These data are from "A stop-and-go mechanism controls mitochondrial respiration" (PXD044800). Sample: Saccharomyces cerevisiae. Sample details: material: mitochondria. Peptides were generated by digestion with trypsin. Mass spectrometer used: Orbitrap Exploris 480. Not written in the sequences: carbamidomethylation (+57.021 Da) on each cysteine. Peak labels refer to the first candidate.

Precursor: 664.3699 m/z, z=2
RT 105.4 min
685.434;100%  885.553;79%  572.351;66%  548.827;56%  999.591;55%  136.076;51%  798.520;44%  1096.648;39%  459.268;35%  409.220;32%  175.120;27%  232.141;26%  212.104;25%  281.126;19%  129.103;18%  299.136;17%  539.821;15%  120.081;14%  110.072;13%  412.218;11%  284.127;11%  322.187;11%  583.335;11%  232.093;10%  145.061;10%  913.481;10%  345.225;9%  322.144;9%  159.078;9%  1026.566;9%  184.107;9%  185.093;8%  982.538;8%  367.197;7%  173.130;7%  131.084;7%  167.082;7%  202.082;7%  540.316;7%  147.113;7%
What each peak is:
145.061  b2
167.082  int(SP-H2O)
175.120  y1
184.107  int(PN-CO)
185.093  int(SP)
202.082  int(NS)
212.104  int(PN)
232.093  b3
232.141  y2
281.126  int(SPN-H2O)
299.136  int(SPN)
345.225  y3
412.218  int(PNSL)
459.268  y4
539.821  y10-H2O^2
540.316  y10-NH3^2
548.827  y10^2
572.351  y5
583.335  y11-H2O^2
685.434  y6
798.520  y7
885.553  y8
999.591  y9
1096.648  y10
Likeliest peptide: SGSPNSLLLNIGR - confident
Modified residues: none | Chemical formula: C56H98N18O19 | Calculated monoisotopic mass: 1326.7256 Da | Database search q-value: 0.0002 | Peptide ends: one end was not made by the enzyme | Residues whose order the peaks leave open: S1-G2